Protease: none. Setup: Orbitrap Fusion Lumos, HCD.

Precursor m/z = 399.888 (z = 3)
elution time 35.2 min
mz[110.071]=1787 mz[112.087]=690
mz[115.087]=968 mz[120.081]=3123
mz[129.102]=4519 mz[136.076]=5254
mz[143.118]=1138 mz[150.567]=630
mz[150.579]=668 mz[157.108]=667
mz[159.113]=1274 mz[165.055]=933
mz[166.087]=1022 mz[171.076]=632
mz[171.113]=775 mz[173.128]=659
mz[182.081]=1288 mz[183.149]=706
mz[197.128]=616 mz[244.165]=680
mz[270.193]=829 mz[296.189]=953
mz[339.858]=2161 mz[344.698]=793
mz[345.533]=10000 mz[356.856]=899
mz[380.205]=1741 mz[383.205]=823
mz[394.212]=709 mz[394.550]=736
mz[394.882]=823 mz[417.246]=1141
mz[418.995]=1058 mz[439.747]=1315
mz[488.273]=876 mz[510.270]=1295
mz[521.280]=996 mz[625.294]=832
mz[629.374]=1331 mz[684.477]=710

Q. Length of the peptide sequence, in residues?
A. The peptide is 9 residues long.

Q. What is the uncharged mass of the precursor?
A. The calculation (m/z − 1.00728) × 3 returns 1196.642 Da.

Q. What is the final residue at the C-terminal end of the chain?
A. Y, that is, tyrosine.

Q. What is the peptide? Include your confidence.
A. RLFRDATRY, 99%

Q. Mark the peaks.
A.
ion	m/z
imm R-NH3	112.087
imm F	120.081
imm Y	136.076
y1	182.081
b2	270.193
b5 2+	344.698
prec-NH3 3+	394.212
prec-NH3 3+ isotope	394.550
prec-NH3 3+ 2nd isotope	394.882
y4	510.270
y8 2+	521.280
y5	625.294

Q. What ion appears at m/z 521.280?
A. m/z 521.280, ion y8 2+, the last 8 residues (LFRDATRY), charge 2+.

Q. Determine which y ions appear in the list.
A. y1, y4, y5 and y8.

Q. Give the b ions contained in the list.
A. b2 and b5.